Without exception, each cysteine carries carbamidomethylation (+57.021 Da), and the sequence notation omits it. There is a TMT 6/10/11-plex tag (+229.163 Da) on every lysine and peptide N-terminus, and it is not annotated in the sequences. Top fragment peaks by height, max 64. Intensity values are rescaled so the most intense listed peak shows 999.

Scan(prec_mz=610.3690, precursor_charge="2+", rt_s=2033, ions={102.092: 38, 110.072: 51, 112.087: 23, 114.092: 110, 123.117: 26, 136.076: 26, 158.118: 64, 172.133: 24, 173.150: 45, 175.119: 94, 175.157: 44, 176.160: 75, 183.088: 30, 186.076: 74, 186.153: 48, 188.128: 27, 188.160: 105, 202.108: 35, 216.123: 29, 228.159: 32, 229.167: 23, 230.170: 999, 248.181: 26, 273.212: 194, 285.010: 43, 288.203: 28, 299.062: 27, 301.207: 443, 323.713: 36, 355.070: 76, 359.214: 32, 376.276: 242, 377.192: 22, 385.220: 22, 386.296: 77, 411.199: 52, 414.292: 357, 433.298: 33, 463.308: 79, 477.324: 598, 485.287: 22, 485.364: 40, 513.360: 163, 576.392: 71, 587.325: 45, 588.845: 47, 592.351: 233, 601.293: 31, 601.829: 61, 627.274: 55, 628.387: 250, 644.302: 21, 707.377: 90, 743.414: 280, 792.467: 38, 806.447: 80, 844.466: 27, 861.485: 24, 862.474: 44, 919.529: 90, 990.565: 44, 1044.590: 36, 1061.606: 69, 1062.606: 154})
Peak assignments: 230.170 is tag ion, 273.212 is a1, 301.207 is b1, 376.276 is y1, 386.296 is a2, 414.292 is b2, 477.324 is y2, 485.364 is a3, 513.360 is b3, 592.351 is y3, 628.387 is b4, 707.377 is y4, 743.414 is b5, 806.447 is y5, 844.466 is b6, 919.529 is y6
Putative peptide: ALVDDTK
Assignment confidence: 0.99
PTMs: only the fixed ones; Monoisotopic mass: 1218.7225 Da; Mass error: +0.7 ppm; Bond coverage: 6 of 6; Taxon: Mus musculus; Measured neutral mass: 1218.723 Da; Order not fixed by the main ion series: none

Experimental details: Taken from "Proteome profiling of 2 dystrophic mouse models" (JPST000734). Material from Mus musculus was analysed. Experimental condition: strain: C57BL/6 background; material: tibialis anterior muscle; health: mixed: healthy and Duchenne muscular dystrophy models; time: 16 weeks of age; multiplexed genotypes: wild type, mdx, mdx52 (3 mice each); fraction: IEF fraction 30. The digestion used trypsin. Fragmentation was carried out by HCD, with Q Exactive as the instrument.